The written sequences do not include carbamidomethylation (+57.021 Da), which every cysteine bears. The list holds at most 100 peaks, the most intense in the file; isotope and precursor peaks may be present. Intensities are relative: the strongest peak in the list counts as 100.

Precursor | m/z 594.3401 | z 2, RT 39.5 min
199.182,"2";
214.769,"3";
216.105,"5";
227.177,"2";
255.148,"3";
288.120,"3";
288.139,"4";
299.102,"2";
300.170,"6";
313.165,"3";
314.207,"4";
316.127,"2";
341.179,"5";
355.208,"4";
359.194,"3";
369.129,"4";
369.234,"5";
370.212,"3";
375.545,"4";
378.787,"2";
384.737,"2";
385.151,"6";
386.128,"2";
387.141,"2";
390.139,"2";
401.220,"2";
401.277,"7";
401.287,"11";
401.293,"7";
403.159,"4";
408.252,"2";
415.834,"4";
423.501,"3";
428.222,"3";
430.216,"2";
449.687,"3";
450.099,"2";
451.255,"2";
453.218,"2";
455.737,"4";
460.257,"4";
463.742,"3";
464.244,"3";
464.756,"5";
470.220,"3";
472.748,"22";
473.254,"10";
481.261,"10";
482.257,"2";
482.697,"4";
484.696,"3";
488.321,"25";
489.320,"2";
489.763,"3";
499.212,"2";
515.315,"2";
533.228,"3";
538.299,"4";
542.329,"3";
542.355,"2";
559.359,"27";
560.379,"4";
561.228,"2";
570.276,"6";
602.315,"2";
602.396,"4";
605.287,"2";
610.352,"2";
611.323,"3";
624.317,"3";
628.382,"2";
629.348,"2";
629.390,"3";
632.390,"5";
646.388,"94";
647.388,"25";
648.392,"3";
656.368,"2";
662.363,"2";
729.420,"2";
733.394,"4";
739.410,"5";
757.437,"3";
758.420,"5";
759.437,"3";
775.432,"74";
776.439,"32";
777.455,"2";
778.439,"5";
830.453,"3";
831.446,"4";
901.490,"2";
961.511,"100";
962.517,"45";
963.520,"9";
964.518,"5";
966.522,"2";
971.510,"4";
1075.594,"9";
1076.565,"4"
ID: ILWESASLLR
Probability correct: 0.99
Formula: C55H90N14O15
Calculated mass: 1186.6710 Da
Precursor mass error: -4.5 ppm
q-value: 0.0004
Precursor neutral mass: 1186.666 Da
Identified fragments: 199.182 a2; 227.177 b2; 288.120 int(ESA); 300.170 int(LW); 314.207 int(SLL); 359.194 int(SASL); 385.151 int(WES-H2O); 401.287 y3; 403.159 int(WES); 472.748 y8-NH3++; 481.261 y8++; 488.321 y4; 489.320 y4 isotope; 542.329 y5-NH3; 559.359 y5; 611.323 b5-H2O; 628.382 y6-H2O; 646.388 y6; 647.388 y6 isotope; 648.392 y6 2nd isotope; 775.432 y7; 776.439 y7 isotope; 961.511 y8; 962.517 y8 isotope; 963.520 y8 2nd isotope; 964.518 y8 3rd isotope

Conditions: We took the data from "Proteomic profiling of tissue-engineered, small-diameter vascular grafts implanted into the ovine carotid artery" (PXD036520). The sample analysed here came from Ovis aries. Proteomic profiling of biodegradable small-diameter tissue-engineered vascular grafts explanted from the sheep carotid artery after long-term implantation, to find molecular signatures of graft remodelling or failure. Grafts are compared with intact contralateral carotid arteries from the same animals. Digestion was done with trypsin. Measurements were performed with timsTOF Pro as the instrument.